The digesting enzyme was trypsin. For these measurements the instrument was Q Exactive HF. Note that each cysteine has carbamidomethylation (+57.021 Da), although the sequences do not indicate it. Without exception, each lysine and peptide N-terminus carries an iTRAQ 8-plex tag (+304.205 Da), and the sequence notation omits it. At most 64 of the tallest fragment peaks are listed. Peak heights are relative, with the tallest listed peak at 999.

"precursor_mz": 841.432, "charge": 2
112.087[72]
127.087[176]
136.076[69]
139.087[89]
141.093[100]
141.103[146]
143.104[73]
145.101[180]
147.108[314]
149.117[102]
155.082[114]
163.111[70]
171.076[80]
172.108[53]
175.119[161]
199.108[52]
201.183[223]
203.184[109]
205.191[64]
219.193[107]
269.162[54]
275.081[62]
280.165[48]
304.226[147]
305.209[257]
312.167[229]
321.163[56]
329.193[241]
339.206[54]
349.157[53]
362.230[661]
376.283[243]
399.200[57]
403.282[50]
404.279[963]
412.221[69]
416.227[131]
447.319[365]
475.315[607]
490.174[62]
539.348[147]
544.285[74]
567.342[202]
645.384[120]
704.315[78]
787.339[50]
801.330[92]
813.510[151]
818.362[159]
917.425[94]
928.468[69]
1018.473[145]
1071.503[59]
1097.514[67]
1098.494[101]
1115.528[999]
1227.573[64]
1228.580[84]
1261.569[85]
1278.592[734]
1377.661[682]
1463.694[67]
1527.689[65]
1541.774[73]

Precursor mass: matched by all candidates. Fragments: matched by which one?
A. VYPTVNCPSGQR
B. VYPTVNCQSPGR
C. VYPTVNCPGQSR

B, i.e. VYPTVNCQSPGR.

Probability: 0.99
Peak identities: y1+ 175.119; y3+ 329.193; y4+ 416.227; y5+ 544.285; y6+ 704.315; y7+ 818.362; y8+ 917.425; y9+ 1018.473; y10+ 1115.528; y11+ 1278.592; b1+ 404.279; b2+ 567.342; y3-NH3+ 312.167; y4-NH3+ 399.200; y7-NH3+ 801.330; y10-H2O+ 1097.514; y10-NH3+ 1098.494; y11-NH3+ 1261.569; a1+ 376.283; a2+ 539.348; int(PG-CO) 127.087; int(PG) 155.082; int(PT) 199.108; int(NC) 275.081; int(PTVN) 412.221; int(NCQS) 490.174; R-NH3 immonium 112.087; Y immonium 136.076